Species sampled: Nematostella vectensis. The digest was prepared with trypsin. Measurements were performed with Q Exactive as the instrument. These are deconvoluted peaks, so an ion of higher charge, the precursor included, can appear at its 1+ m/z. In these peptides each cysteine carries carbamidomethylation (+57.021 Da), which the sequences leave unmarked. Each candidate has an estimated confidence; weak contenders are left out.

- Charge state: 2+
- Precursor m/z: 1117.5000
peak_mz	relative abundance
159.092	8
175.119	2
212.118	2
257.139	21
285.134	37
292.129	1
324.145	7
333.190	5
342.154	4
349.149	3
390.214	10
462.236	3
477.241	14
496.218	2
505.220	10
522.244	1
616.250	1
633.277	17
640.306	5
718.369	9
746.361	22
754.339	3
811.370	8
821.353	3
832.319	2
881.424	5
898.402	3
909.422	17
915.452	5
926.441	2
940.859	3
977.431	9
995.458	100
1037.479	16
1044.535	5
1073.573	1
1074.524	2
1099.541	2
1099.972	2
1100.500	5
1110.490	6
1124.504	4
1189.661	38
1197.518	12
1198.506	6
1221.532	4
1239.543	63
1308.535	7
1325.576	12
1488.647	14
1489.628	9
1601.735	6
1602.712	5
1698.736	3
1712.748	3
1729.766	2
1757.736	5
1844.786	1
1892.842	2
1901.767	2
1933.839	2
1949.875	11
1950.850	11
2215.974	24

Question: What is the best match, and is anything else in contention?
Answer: HFGYQLYQSDPSGNYSGWK (almost certain, 99%)

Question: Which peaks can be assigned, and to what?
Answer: imm W at 159.092, a(2) at 257.139, b(2) at 285.134, internal-YQ at 292.129, b(3)-H2O at 324.145, y(2) at 333.190, b(3) at 342.154, internal-GYQ at 349.149, y(3) at 390.214, internal-GYQL at 462.236, y(4) at 477.241, internal-FGYQ at 496.218, b(4) at 505.220, b(5)-NH3 at 616.250, b(5) at 633.277, y(5) at 640.306, a(6) at 718.369, b(6) at 746.361, y(6) at 754.339, y(7) at 811.370, a(7) at 881.424, y(8) at 898.402, b(7) at 909.422, y(9)-H2O at 977.431, y(9) at 995.458, b(8) at 1037.479, y(10) at 1110.490, b(9) at 1124.504, y(11) at 1197.518, b(10)-H2O at 1221.532, b(10) at 1239.543, y(12)-NH3 at 1308.535, y(12) at 1325.576, y(13) at 1488.647, y(14) at 1601.735, y(15)-NH3 at 1712.748, y(15) at 1729.766, b(15) at 1757.736, b(16) at 1844.786, y(16) at 1892.842, y(17) at 1949.875

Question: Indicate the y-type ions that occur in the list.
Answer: y2, y3, y4, y5, y6, y7, y8, y9, y10, y11, y12, y13, y14, y15, y16 and y17.

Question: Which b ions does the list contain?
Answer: b2, b3, b4, b5, b6, b7, b8, b9, b10, b15 and b16.